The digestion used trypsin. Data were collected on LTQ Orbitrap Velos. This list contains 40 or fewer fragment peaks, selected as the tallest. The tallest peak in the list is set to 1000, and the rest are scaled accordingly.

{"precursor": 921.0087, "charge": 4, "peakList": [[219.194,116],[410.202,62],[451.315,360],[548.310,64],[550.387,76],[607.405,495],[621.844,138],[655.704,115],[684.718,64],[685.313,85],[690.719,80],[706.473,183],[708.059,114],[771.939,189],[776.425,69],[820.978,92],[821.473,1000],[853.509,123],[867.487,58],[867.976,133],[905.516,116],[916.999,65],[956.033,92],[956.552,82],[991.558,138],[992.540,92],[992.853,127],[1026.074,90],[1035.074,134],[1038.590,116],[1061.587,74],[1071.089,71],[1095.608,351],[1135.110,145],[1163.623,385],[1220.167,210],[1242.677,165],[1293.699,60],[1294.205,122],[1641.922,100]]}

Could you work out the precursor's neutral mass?
The expression (m/z − 1.00728) × 4 evaluates to 3680.006 Da.

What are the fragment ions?
451.315 [y1], 550.387 [y2], 607.405 [y3], 706.473 [y4], 853.509 [y5], 1038.590 [y7], 1095.608 [y8], 548.310 [y8 2+], 1242.677 [y9], 621.844 [y9 2+], 771.939 [b8 2+], 1641.922 [b9], 821.473 [b9 2+], 905.516 [b11 2+], 956.033 [b12 2+], 991.558 [b13 2+], 1035.074 [b14 2+], 1135.110 [b16 2+], 1163.623 [b17 2+], 1220.167 [b18 2+], 1293.699 [b19 2+], 1026.074 [b14-H2O 2+], 1061.587 [b15-H2O 2+], 1294.205 [b19 2+ iso1]

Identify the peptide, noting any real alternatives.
{"[iTRAQ8plex]-NFK[iTRAQ8plex]ESQSIVPATASAEGLFGGQM[Oxidation]VGVK[iTRAQ8plex]": "confident"}

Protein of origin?
Coatomer subunit beta' (COPbeta2, B7FZS9), residues 421 to 447.

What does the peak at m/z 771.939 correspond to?
The identity of the m/z 771.939 peak is b8 2+: the first 8 residues (NFKESQSI), charge 2+.